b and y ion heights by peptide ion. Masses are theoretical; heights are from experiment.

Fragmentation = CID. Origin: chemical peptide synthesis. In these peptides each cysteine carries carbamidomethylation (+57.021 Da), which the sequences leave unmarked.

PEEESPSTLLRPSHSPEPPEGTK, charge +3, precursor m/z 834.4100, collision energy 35
266.142 1 y(5)²⁺
305.182 3 y(3)
356.145 8 b(3)
379.190 1 y(7)²⁺
434.225 1 y(4)
471.232 2 y(9)²⁺
485.188 9 b(4)
531.277 2 y(5)
539.762 2 y(10)²⁺
572.220 11 b(5)
620.314 4 b(11)²⁺
628.330 30 y(6)
631.804 7 y(12)²⁺
669.273 12 b(6)
709.855 12 y(13)²⁺
712.357 3 b(13)²⁺
756.305 6 b(7)
757.373 5 y(7)
766.397 11 y(14)²⁺
780.886 8 b(14)²⁺
822.939 21 y(15)²⁺
854.425 15 y(8)
857.352 3 b(8)
873.463 5 y(16)²⁺
937.450 23 b(17)²⁺
941.457 8 y(9)
965.505 100 y(18)²⁺
970.436 2 b(9)
1009.021 49 y(19)²⁺
1034.503 1 b(19)²⁺
1073.542 29 y(20)²⁺
1078.516 7 y(10)
1083.520 4 b(10)
1099.024 6 b(20)²⁺
1138.064 79 y(21)²⁺
1165.548 1 y(11)
1239.622 6 b(11)
1262.601 5 y(12)
1336.674 1 b(12)
1644.870 1 y(15)
1647.797 2 b(15)
1873.893 1 b(17)

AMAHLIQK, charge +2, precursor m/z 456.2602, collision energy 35
147.113 9 y(1)
203.085 25 b(2)
206.094 1 b(4)²⁺
251.173 1 y(4)²⁺
262.636 1 b(5)²⁺
274.122 6 b(3)
275.171 7 y(2)
319.178 1 b(6)²⁺
319.703 22 y(5)²⁺
355.221 100 y(6)²⁺
383.207 7 b(7)²⁺
388.255 21 y(3)
411.181 13 b(4)
420.742 38 y(7)²⁺
501.340 32 y(4)
524.265 18 b(5)
637.349 28 b(6)
638.398 56 y(5)
709.436 96 y(6)
765.408 38 b(7)
840.476 2 y(7)

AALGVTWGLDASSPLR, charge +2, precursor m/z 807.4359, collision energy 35
256.166 1 b(3)
288.203 1 y(2)
313.187 4 b(4)
385.256 51 y(3)
412.255 13 b(5)
429.738 1 y(8)²⁺
458.248 1 y(9)²⁺
472.288 29 y(4)
513.303 12 b(6)
551.288 1 y(10)²⁺
559.320 30 y(5)
601.812 3 y(11)²⁺
630.357 24 y(6)
651.346 2 y(12)²⁺
679.857 5 y(13)²⁺
699.382 24 b(7)
736.399 24 y(14)²⁺
745.384 46 y(7)
756.404 10 b(8)
771.917 2 y(15)²⁺
858.468 21 y(8)
869.488 18 b(9)
915.489 100 y(9)
984.515 15 b(10)
1055.552 22 b(11)
1101.569 58 y(10)
1142.584 20 b(12)
1202.616 87 y(11)
1229.616 25 b(13)
1301.685 7 y(12)
1326.669 1 b(14)
1358.706 8 y(13)
1439.753 4 b(15)
1471.790 1 y(14)

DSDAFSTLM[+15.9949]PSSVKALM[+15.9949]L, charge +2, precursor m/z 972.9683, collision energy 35
279.137 2 y(2)
318.093 1 b(3)
389.130 2 b(4)
392.221 3 y(3)
463.258 2 y(4)
481.273 1 y(9)²⁺
536.199 6 b(5)
591.353 19 y(5)
611.333 1 y(11)²⁺
623.231 3 b(6)
690.422 5 y(6)
705.373 1 y(13)²⁺
724.278 2 b(7)
741.843 1 b(14)²⁺
777.361 11 b(15)²⁺
777.454 11 y(7)
778.907 7 y(14)²⁺
814.425 5 y(15)²⁺
833.903 5 b(16)²⁺
837.362 12 b(8)
864.486 4 y(8)
871.939 3 y(16)²⁺
915.455 2 y(17)²⁺
961.539 100 y(9)
984.398 13 b(9)
1081.451 1 b(10)
1108.574 37 y(10)
1168.483 4 b(11)
1221.658 11 y(11)
1255.515 3 b(12)
1322.706 8 y(12)
1354.583 9 b(13)
1409.738 17 y(13)
1482.678 3 b(14)
1553.715 6 b(15)
1556.806 3 y(14)
1627.843 1 y(15)
1666.799 21 b(16)
1742.870 1 y(16)

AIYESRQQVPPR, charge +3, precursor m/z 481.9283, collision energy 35
175.119 1 y(1)
185.116 6 y(3)²⁺
185.128 6 b(2)
272.172 1 y(2)
298.679 1 y(5)²⁺
348.192 2 b(3)
360.687 1 b(6)²⁺
362.709 1 y(6)²⁺
369.224 11 y(3)
424.717 2 b(7)²⁺
440.759 3 y(7)²⁺
468.293 3 y(4)
477.234 1 b(4)
488.746 2 b(8)²⁺
538.280 14 b(9)²⁺
548.797 11 y(9)²⁺
564.266 1 b(5)
596.352 1 y(5)
630.328 100 y(10)²⁺
635.333 1 b(11)²⁺
686.870 1 y(11)²⁺
720.367 1 b(6)
724.410 1 y(6)
848.426 1 b(7)
880.511 1 y(7)
976.485 1 b(8)
1075.553 1 b(9)
1096.586 1 y(9)

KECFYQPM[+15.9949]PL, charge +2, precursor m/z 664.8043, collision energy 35
229.155 40 y(2)
258.145 1 b(2)
364.657 1 b(5)²⁺
376.190 3 y(3)
418.175 4 b(3)
428.687 1 b(6)²⁺
473.243 86 y(4)
477.213 1 b(7)²⁺
550.731 6 b(8)²⁺
565.244 9 b(4)
599.257 12 b(9)²⁺
601.301 28 y(5)
728.307 38 b(5)
764.365 7 y(6)
856.366 100 b(6)
911.433 4 y(7)
953.419 2 b(7)
1071.464 3 y(8)
1100.454 89 b(8)
1197.507 1 b(9)
1200.506 1 y(9)

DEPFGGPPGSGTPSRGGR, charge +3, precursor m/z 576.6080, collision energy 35
175.119 1 y(1)
223.135 1 y(4)²⁺
232.140 1 y(2)
245.077 19 b(2)
289.162 1 y(3)
315.178 3 y(6)²⁺
342.130 6 b(3)
365.701 1 y(7)²⁺
394.212 2 y(8)²⁺
437.728 1 y(9)²⁺
445.263 1 y(4)
466.239 1 y(10)²⁺
489.198 14 b(4)
514.765 3 y(11)²⁺
532.295 4 y(5)
546.219 20 b(5)
563.292 56 y(12)²⁺
591.802 59 y(13)²⁺
603.241 16 b(6)
620.313 87 y(14)²⁺
629.348 1 y(6)
693.847 29 y(15)²⁺
700.294 3 b(7)
720.331 2 b(15)²⁺
730.395 1 y(7)
742.374 100 y(16)²⁺
748.842 4 b(16)²⁺
777.353 2 b(17)²⁺
787.417 1 y(8)
797.346 1 b(8)
854.368 1 b(9)
874.449 1 y(9)
941.400 1 b(10)
998.421 1 b(11)
1099.469 1 b(12)
1182.597 1 y(13)

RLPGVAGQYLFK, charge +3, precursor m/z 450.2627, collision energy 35
147.113 7 y(1)
184.126 1 b(3)²⁺
204.136 1 y(3)²⁺
212.637 1 b(4)²⁺
262.171 12 b(5)²⁺
270.192 2 b(2)
285.668 1 y(4)²⁺
294.181 34 y(2)
297.690 70 b(6)²⁺
326.200 24 b(7)²⁺
349.697 5 y(5)²⁺
367.245 1 b(3)
378.208 30 y(6)²⁺
390.230 20 b(8)²⁺
407.265 8 y(3)
413.727 98 y(7)²⁺
424.267 31 b(4)
463.261 2 y(8)²⁺
471.761 12 b(9)²⁺
491.771 1 y(9)²⁺
523.335 100 b(5)
528.303 48 b(10)²⁺
540.298 2 y(10)²⁺
570.329 17 y(4)
594.372 18 b(6)
601.838 76 b(11)²⁺
651.394 3 b(7)
698.387 13 y(5)
755.409 58 y(6)
779.452 1 b(8)
826.446 25 y(7)
925.514 1 y(8)
942.516 1 b(9)
982.536 1 y(9)
1055.600 1 b(10)

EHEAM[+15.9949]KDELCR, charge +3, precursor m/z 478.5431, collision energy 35
175.119 10 y(1)
198.579 1 b(3)²⁺
234.098 1 b(4)²⁺
267.109 8 b(2)
289.142 3 y(4)²⁺
307.616 1 b(5)²⁺
335.150 12 y(2)
346.655 3 y(5)²⁺
371.663 26 b(6)²⁺
396.151 3 b(3)
410.703 11 y(6)²⁺
429.177 7 b(7)²⁺
448.234 30 y(3)
467.188 100 b(4)
519.739 24 y(8)²⁺
550.240 5 b(9)²⁺
577.276 9 y(4)
584.260 61 y(9)²⁺
630.255 7 b(10)²⁺
652.790 11 y(10)²⁺
692.303 8 y(5)
742.319 2 b(6)
820.398 1 y(6)

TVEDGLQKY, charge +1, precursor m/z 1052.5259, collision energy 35
310.176 5 y(2)
330.166 1 b(3)
438.235 18 y(3)
445.193 5 b(4)
502.214 3 b(5)
551.319 13 y(4)
608.340 100 y(5)
615.298 26 b(6)
723.367 52 y(6)
743.357 38 b(7)
852.410 44 y(7)
871.452 22 b(8)
951.478 2 y(8)